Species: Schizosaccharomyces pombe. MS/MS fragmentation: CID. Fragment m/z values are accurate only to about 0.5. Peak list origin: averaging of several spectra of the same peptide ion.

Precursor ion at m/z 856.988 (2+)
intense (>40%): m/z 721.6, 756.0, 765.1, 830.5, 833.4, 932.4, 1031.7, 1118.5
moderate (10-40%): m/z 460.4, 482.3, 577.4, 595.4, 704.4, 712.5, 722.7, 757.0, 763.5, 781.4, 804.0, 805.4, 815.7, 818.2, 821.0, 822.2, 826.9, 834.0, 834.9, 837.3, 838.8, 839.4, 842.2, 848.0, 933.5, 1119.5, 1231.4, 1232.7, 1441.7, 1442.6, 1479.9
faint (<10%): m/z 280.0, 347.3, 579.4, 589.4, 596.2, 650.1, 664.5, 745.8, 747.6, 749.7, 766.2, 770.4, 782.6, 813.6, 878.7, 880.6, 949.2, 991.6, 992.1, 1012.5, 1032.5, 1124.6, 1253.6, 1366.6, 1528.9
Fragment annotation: 347.3 = y3, 589.4 = y5, 704.4 = y6, 833.4 = y7, 932.4 = y8, 1031.7 = y9, 1118.5 = y10, 1441.7 = y13, 721.6 = y13 2+, 1528.9 = y14, 765.1 = y14 2+, 482.3 = b5, 595.4 = b6, 781.4 = b8, 880.6 = b9, 1124.6 = b11, 1253.6 = b12, 1366.6 = b13, 1479.9 = b14, 712.5 = y13-H2O 2+, 756.0 = y14-H2O 2+, 577.4 = b6-H2O, 991.6 = b10-H2O, 848.0 = precursor-H2O 2+, 782.6 = b8 13C, 933.5 = y8 13C, 1032.5 = y9 13C, 1119.5 = y10 13C, 1442.6 = y13 13C
Candidate peptides:
1. IASPLLSVVEDELLSK	99%
Chemical formula: C77H133N17O26 | Calculated mass: 1711.9608 Da | Bond coverage: 12 of 15